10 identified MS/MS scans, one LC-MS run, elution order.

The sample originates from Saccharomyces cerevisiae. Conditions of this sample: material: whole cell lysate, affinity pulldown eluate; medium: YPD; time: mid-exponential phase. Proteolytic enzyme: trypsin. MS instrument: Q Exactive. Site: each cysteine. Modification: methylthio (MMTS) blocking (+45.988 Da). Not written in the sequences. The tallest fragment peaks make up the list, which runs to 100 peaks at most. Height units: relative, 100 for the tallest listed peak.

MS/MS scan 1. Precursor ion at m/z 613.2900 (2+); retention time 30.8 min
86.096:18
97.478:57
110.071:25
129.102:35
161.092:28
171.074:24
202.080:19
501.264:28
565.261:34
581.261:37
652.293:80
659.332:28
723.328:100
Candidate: STSNLASPM(+15.99)SSK
Confidence: 90%
Modifications: oxidation on M9
Mass error: -0.1 ppm
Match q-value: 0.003
Source protein: Polyphosphatidylinositol phosphatase INP53 (INP53, Q12271)
Observed mass: 1224.565 Da
Residues whose order the peaks leave open: S1-L5, P8-K12
Annotated peaks: {"86.096": "imm. L/I", "129.102": "y1-18", "161.092": "a2", "171.074": "b2-18", "202.080": "internal SN", "501.264": "y5-64", "565.261": "y5", "652.293": "y6", "659.332": "y7-64", "723.328": "y7"}

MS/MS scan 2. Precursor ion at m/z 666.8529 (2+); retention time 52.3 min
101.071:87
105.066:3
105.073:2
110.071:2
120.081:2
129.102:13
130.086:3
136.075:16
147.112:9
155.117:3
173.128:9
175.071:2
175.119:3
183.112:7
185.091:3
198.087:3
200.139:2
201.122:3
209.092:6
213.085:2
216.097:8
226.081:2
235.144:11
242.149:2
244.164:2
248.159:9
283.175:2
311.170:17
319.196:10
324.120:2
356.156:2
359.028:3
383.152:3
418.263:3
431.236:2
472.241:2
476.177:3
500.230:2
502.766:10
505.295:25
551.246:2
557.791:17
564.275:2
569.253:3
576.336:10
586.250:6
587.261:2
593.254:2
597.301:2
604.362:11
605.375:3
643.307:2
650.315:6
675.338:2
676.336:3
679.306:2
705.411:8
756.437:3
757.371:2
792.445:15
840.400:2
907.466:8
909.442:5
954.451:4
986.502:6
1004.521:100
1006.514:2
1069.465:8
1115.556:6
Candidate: LSQPDSTVSVATK
Confidence: 99%
Modifications: none
Mass error: -1.5 ppm
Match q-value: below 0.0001
Source protein: Probable serine/threonine-protein kinase HSL1 (HSL1, P34244)
Observed mass: 1331.691 Da
Residues whose order the peaks leave open: L1-S2
Annotated peaks: {"101.071": "imm. Q", "129.102": "y1-18", "130.086": "y1-17", "147.112": "y1", "173.128": "a2", "183.112": "b2-18", "185.091": "internal PD-28", "198.087": "internal SQ-18", "201.122": "b2", "213.085": "internal PD", "216.097": "internal SQ", "248.159": "y2", "311.170": "b3-18", "319.196": "y3", "418.263": "y4", "500.230": "internal PDSTV", "502.766": "y10^2+", "505.295": "y5", "557.791": "y11-18^2+", "587.261": "internal PDSTVS", "604.362": "y6", "705.411": "y7", "792.445": "y8", "907.466": "y9", "986.502": "y10-18", "1004.521": "y10", "1115.556": "y11-17"}

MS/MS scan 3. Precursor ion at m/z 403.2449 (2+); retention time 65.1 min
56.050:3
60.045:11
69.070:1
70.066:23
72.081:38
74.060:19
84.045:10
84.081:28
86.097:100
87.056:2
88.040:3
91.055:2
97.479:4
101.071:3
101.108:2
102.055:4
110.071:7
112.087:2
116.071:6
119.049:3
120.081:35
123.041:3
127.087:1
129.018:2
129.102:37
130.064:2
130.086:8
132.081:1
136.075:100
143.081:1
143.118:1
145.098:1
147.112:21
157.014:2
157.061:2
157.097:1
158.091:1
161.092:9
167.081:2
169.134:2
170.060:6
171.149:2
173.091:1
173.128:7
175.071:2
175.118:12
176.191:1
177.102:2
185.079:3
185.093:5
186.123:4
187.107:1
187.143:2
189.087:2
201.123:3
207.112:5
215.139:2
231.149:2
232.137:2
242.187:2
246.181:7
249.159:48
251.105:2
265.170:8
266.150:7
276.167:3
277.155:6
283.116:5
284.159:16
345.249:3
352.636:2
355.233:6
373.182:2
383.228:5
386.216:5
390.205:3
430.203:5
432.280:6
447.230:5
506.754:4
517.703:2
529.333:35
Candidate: YLPSVVK
Confidence: 95%
Modifications: none
Mass error: +0.9 ppm
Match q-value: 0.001
Source protein: Putative oxidoreductase TDA3 (TDA3, P38758)
Observed mass: 804.475 Da
Residues whose order the peaks leave open: Y1-L2
Annotated peaks: {"60.045": "imm. S", "70.066": "imm. P", "72.081": "imm. V", "84.081": "imm. K-17", "86.097": "imm. L/I", "101.108": "imm. K", "129.102": "y1-18", "130.086": "y1-17", "136.075": "imm. Y", "147.112": "y1", "157.097": "internal PS-28", "167.081": "internal PS-18", "185.093": "internal PS", "187.107": "internal SV", "246.181": "y2", "249.159": "a2", "265.170": "y5^2+", "266.150": "internal PSV-18", "277.155": "b2", "284.159": "internal PSV", "345.249": "y3", "383.228": "internal PSVV", "432.280": "y4", "529.333": "y5"}

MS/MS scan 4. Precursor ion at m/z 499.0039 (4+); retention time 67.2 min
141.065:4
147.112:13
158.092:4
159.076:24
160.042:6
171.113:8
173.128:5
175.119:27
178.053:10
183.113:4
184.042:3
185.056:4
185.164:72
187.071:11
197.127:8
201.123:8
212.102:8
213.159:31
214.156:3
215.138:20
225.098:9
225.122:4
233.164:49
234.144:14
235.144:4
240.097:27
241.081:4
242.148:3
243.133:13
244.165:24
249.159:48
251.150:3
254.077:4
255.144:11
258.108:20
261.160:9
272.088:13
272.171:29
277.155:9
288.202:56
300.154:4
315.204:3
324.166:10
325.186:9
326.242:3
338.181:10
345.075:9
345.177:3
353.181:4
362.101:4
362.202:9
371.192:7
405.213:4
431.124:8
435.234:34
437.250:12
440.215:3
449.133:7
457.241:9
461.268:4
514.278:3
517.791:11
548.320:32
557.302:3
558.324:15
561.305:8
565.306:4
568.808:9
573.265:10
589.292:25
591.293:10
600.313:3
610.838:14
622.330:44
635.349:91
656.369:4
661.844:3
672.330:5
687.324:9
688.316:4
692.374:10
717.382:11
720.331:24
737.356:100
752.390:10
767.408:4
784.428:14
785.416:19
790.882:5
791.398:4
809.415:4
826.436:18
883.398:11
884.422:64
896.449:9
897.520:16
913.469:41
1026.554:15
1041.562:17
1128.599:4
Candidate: LGEIEEGHSPNIKGEDLR
Confidence: 90%
Modifications: none
Mass error: -2.4 ppm
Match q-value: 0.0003
Source protein: Altered inheritance of mitochondria protein 39, mitochondrial (AIM39, Q08223)
Observed mass: 1991.986 Da
Residues whose order the peaks leave open: L1-G2, G7-H8, P10-I12, G14-D16
Annotated peaks: {"158.092": "y1-17", "171.113": "b2", "175.119": "y1", "288.202": "y2", "300.154": "b3", "573.265": "b11-18^2+", "589.292": "y5", "661.844": "y12^2+", "717.382": "y6", "790.882": "y14^2+", "1041.562": "y9", "1128.599": "y10"}

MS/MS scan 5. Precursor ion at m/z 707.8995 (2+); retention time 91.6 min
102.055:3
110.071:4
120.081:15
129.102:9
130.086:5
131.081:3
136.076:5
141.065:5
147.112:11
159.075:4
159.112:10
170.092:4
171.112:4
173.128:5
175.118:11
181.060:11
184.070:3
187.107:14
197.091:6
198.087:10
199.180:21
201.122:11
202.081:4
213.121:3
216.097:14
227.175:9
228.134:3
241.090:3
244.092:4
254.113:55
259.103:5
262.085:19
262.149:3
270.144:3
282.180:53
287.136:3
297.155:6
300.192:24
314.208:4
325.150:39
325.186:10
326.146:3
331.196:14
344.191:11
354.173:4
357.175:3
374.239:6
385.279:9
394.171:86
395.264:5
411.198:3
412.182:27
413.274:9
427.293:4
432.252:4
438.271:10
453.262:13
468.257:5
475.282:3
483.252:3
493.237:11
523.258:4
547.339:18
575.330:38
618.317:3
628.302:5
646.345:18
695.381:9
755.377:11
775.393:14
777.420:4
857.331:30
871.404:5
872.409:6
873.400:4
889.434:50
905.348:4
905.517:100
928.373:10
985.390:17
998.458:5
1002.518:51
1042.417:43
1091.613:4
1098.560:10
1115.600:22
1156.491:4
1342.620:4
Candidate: VSIIINEGNNTLK
Confidence: 98%
Modifications: none
Mass error: +1.2 ppm
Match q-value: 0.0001
Source protein: Uncharacterized protein IRC8 (IRC8, P47046)
Observed mass: 1413.784 Da
Residues whose order the peaks leave open: V1-S2, G8-N9, N10-L12
Annotated peaks: {"102.055": "imm. E", "129.102": "y1-18", "130.086": "y1-17", "147.112": "y1", "159.112": "a2", "187.107": "b2", "282.180": "b3-18", "300.192": "b3", "314.208": "internal SII", "357.175": "internal INE", "385.279": "a4", "395.264": "b4-18", "413.274": "b4", "427.293": "internal SIII", "475.282": "y4", "646.345": "y6", "775.393": "y7", "872.409": "y8-17", "889.434": "y8", "1002.518": "y9", "1115.600": "y10"}

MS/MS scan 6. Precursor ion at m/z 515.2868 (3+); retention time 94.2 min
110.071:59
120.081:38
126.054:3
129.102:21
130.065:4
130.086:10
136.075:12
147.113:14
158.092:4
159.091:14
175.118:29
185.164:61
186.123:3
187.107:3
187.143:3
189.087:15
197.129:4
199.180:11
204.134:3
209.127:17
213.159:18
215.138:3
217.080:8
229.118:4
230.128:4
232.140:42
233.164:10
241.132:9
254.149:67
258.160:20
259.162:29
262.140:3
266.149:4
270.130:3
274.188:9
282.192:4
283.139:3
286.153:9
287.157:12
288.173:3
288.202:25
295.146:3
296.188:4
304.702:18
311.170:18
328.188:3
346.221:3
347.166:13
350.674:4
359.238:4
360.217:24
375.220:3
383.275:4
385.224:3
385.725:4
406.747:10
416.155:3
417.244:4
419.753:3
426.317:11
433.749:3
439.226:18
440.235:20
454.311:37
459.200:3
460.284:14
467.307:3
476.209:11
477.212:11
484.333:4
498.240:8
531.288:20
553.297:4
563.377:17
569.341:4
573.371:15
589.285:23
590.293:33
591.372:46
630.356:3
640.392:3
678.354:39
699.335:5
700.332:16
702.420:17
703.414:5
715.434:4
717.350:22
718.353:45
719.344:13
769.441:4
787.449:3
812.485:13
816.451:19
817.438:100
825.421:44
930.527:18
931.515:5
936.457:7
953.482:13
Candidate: RILAHQFFNELR
Confidence: 99%
Modifications: none
Mass error: -2.2 ppm
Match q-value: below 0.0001
Source protein: Protein kinase MCK1 (MCK1, P21965)
Observed mass: 1542.839 Da
Residues whose order the peaks leave open: R1-L3
Annotated peaks: {"110.071": "imm. H", "120.081": "imm. F", "158.092": "y1-17", "175.118": "y1", "209.127": "y3^2+", "266.149": "y4^2+", "288.202": "y2", "296.188": "b5^2+", "360.217": "b6^2+", "383.275": "b3", "417.244": "y3", "426.317": "a4", "433.749": "b7^2+", "454.311": "b4", "531.288": "y4", "563.377": "a5", "591.372": "b5", "678.354": "y5", "825.421": "y6", "936.457": "y7-17", "953.482": "y7"}

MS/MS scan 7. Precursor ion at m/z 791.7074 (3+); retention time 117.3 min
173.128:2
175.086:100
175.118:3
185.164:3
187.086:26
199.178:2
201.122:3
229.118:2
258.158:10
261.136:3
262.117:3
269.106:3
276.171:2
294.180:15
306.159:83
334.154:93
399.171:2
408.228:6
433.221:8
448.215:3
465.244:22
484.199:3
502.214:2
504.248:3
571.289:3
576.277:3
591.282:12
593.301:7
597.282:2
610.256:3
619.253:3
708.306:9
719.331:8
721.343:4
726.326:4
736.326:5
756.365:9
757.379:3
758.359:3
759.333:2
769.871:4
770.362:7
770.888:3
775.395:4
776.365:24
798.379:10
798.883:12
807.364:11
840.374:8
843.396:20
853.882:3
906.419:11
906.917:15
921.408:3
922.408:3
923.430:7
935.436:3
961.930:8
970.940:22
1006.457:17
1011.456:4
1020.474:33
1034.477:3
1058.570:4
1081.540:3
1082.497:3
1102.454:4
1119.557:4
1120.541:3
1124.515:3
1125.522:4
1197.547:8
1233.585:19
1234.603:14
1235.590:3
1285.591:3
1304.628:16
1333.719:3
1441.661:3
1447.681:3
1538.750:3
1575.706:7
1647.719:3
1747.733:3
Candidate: FWVESEGPHANLYSYQGNFK
Confidence: 90%
Modifications: none
Mass error: +6.0 ppm
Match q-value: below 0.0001
Source protein: Phospholipid-transporting ATPase DNF2 (DNF2, Q12675)
Observed mass: 2372.100 Da
Residues whose order the peaks leave open: F1-W2, S5-E6, N11-L12, F19-K20
Annotated peaks: {"201.122": "internal VE-28", "229.118": "internal VE", "262.117": "internal NF", "276.171": "y2-18", "294.180": "y2", "306.159": "a2", "334.154": "b2", "408.228": "y3", "433.221": "b3", "448.215": "y4-17", "465.244": "y4", "576.277": "y5-17", "593.301": "y5", "721.343": "y12^2+", "756.365": "y6", "769.871": "y13^2+", "798.379": "y14^2+", "798.883": "y14^2+ 13C", "843.396": "y7", "906.419": "y16^2+", "906.917": "y16^2+ 13C", "961.930": "y17-18^2+", "970.940": "y17^2+", "1006.457": "y8", "1020.474": "y18^2+", "1233.585": "y10", "1304.628": "y11"}
Probable second peptide in the scan: MHSQLENFDFSNFGQSSNAGR [z=3] - y1 175.118, b2 269.106, b4 484.199, y5 504.248, y6 591.282, b5 597.282, b6 726.326, y8 776.365, y9 923.430, b9 1102.454, y15 1647.719

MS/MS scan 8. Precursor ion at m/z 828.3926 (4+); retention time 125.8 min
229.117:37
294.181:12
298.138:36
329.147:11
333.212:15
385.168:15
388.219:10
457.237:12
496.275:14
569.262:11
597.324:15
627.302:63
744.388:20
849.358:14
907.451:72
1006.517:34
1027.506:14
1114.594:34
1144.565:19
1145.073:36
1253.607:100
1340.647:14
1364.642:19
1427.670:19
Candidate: SSPGACSTTGKPLILDEDKDNEVYFTYSVK
Confidence: 90%
Modifications: only the fixed ones
Mass error: -0.2 ppm
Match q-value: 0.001
Source protein: Transmembrane 9 superfamily member 2 (TMN2, Q04562)
Observed mass: 3309.541 Da
Residues whose order the peaks leave open: S1-G4, A5-K11, P12-K19, D20-E22, S28-K30
Annotated peaks: {"329.147": "b4", "333.212": "y3", "388.219": "internal TTGK", "496.275": "y4", "597.324": "y5", "744.388": "y6", "907.451": "y7", "1006.517": "y8", "1144.565": "y19^2+", "1145.073": "y19^2+ 13C", "1364.642": "y11"}

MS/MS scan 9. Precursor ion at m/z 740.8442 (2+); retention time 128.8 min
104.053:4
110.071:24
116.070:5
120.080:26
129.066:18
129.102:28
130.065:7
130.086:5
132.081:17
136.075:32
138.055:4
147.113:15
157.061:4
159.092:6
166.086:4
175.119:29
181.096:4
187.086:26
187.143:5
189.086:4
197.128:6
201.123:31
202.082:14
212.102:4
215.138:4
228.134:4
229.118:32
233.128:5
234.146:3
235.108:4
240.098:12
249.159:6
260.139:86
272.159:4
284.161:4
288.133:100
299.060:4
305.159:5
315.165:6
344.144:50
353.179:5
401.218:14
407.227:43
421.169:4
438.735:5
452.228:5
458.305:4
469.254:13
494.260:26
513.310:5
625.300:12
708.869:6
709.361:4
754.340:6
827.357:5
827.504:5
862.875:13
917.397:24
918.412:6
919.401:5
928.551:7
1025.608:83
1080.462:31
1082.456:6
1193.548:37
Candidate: TWLYYEMSPYK
Confidence: 99%
Modifications: none
Mass error: -0.4 ppm
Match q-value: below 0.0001
Source protein: Long-chain-fatty-acid--CoA ligase 3 (FAA3, P39002)
Observed mass: 1479.674 Da
Residues whose order the peaks leave open: T1-W2, P9-Y10
Annotated peaks: {"104.053": "imm. M", "129.102": "y1-18", "130.086": "y1-17", "136.075": "imm. Y", "147.113": "y1", "159.092": "imm. W", "260.139": "a2", "288.133": "b2", "401.218": "b3", "407.227": "y3", "494.260": "y4", "625.300": "y5", "754.340": "y6", "917.397": "y7", "1080.462": "y8", "1193.548": "y9"}
Probable second peptide in the scan: DLDLPTQQILVAR [z=2] - y1 175.119, b2 229.118, b3 344.144, y4 458.305, y7 827.504, y8 928.551, y9 1025.608

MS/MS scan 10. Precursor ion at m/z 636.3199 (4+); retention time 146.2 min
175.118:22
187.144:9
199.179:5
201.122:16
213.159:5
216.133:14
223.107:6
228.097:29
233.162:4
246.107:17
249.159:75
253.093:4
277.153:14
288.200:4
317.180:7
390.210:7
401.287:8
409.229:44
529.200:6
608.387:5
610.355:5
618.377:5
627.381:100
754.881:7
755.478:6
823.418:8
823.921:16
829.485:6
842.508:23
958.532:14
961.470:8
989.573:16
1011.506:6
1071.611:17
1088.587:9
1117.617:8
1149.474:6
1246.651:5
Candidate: LYSSAVFEHDFEQFSKPEILR
Confidence: 99%
Modifications: none
Mass error: -1.4 ppm
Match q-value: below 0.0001
Source protein: Probable ATP-dependent RNA helicase DHR1 (ECM16, Q04217)
Observed mass: 2541.250 Da
Residues whose order the peaks leave open: L1-Y2, S3-V6, F7-E8, D10-E12, P17-E18
Annotated peaks: {"175.118": "y1", "216.133": "internal SK", "228.097": "internal SSA-18", "246.107": "internal SSA", "249.159": "a2", "253.093": "internal HD", "277.153": "b2", "288.200": "y2", "401.287": "y3", "529.200": "internal FEHD", "610.355": "y5-17", "627.381": "y5", "754.881": "y12^2+", "755.478": "y6", "823.418": "y13^2+", "823.921": "y13^2+ 13C", "842.508": "y7", "961.470": "y15^2+", "989.573": "y8", "1117.617": "y9"}
Probable second peptide in the scan: TVLENVLIWGK [z=2] - b2 201.122, y3 390.210, y7 829.485, y8 958.532, y9 1071.611